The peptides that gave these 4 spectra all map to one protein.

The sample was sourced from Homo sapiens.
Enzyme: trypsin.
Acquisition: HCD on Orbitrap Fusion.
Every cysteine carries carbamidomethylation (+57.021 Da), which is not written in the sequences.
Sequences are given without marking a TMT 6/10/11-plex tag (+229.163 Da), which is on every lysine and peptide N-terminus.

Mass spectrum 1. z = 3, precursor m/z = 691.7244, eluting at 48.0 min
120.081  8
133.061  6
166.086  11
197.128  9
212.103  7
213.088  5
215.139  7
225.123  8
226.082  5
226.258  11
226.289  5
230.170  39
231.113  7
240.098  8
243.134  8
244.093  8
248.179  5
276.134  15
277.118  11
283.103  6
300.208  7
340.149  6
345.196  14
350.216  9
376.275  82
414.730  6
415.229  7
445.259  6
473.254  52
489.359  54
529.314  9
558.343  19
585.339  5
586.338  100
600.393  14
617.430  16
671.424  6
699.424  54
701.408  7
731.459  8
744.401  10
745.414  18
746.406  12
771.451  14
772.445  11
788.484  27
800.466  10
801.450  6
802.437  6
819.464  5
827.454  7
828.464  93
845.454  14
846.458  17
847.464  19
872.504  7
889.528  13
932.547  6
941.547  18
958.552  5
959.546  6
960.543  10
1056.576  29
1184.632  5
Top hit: DQIIELDQTGNQLK
How sure: 0.99
What each peak is:
215.139 → int. IE-CO
225.123 → int. IE-H2O
230.170 → whole tag
243.134 → int. IE
244.093 → int. DQ
345.196 → b1
376.275 → y1
445.259 → a2
473.254 → b2
489.359 → y2
558.343 → a3
586.338 → b3
600.393 → y3-NH3
671.424 → a4
699.424 → b4
731.459 → y4
771.451 → y5-NH3
788.484 → y5
800.466 → a5
828.464 → b5
872.504 → y6-NH3
889.528 → y6
941.547 → b6
1056.576 → b7
1184.632 → b8

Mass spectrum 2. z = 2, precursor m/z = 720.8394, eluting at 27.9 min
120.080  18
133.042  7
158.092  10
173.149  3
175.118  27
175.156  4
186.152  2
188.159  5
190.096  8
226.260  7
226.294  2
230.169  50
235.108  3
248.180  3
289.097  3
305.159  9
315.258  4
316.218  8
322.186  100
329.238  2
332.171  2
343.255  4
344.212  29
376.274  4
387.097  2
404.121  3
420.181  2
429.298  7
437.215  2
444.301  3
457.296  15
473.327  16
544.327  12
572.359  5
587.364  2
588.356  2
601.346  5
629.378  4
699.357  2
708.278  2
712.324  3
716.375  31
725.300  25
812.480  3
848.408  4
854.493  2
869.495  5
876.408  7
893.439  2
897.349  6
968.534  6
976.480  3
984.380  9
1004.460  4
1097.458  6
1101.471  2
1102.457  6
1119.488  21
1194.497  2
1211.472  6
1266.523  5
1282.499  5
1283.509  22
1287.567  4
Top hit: NLSGDCQDFR
How sure: 0.99
What each peak is:
120.080 → imm. F
133.042 → imm. C(cam)
158.092 → y1-NH3
175.118 → y1
230.169 → whole tag
289.097 → int. CQ
305.159 → y2-NH3
316.218 → a1
322.186 → y2
344.212 → b1
404.121 → int. DCQ
420.181 → y3-NH3
429.298 → a2
437.215 → y3
457.296 → b2
544.327 → b3
601.346 → b4
708.278 → y5-NH3
712.324 → p-NH3 2+
716.375 → b5
725.300 → y5
848.408 → a6
876.408 → b6
897.349 → y7
984.380 → y8
1004.460 → b7
1097.458 → y9
1101.471 → b8-H2O
1102.457 → b8-NH3
1119.488 → b8

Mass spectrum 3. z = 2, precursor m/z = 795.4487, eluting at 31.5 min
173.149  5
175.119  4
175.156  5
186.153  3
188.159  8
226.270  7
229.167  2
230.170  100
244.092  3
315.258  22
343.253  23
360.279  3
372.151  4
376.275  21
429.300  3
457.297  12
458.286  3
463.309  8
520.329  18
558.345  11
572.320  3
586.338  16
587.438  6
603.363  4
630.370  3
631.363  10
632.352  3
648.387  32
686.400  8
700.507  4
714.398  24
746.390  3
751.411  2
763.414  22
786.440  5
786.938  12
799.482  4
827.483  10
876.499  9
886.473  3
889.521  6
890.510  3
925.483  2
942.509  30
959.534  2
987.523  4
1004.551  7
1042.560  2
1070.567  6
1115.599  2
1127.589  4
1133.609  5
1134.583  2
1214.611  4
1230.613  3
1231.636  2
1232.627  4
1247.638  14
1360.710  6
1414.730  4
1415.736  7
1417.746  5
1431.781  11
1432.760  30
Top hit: INEQIDQGSK
How sure: 0.99
What each peak is:
230.170 → whole tag
244.092 → int. NE
315.258 → a1
343.253 → b1
372.151 → int. NEQ
376.275 → y1
429.300 → a2
457.297 → b2
463.309 → y2
520.329 → y3
558.345 → a3
586.338 → b3
630.370 → y4-H2O
631.363 → y4-NH3
648.387 → y4
686.400 → a4
714.398 → b4
746.390 → y5-NH3
763.414 → y5
786.440 → p-H2O 2+
786.938 → p-NH3 2+
799.482 → a5
827.483 → b5
876.499 → y6
925.483 → b6-NH3
942.509 → b6
987.523 → y7-NH3
1004.551 → y7
1070.567 → b7
1127.589 → b8
1133.609 → y8
1214.611 → b9
1230.613 → y9-NH3
1247.638 → y9

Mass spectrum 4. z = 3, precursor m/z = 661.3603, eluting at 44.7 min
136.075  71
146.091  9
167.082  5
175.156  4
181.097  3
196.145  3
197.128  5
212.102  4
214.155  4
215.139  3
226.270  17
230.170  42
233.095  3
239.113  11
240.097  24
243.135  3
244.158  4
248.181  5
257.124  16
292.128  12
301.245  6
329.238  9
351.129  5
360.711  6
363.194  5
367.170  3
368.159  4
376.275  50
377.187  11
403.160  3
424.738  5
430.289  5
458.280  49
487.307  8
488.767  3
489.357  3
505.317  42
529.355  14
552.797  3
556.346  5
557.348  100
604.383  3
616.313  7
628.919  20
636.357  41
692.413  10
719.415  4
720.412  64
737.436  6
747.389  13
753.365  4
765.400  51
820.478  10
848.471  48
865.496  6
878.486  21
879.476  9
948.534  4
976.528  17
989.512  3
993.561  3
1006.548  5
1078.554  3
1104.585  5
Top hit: VEVYQQQIEMEK
How sure: 0.99
What each peak is:
136.075 → imm. Y
215.139 → int. IE-CO
230.170 → whole tag
243.135 → int. IE
244.158 → y2-H2O 2+
257.124 → int. QQ
292.128 → int. YQ
301.245 → a1
329.238 → b1
376.275 → y1
430.289 → a2
458.280 → b2
487.307 → y2-H2O
505.317 → y2
529.355 → a3
557.348 → b3
636.357 → y3
692.413 → a4
720.412 → b4
747.389 → y4-H2O
765.400 → y4
820.478 → a5
848.471 → b5
878.486 → y5
948.534 → a6
976.528 → b6
989.512 → y6-NH3
1006.548 → y6
1104.585 → b7

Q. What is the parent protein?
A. Microtubule-actin cross-linking factor 1, isoforms 6/7 (MACF1, O94854).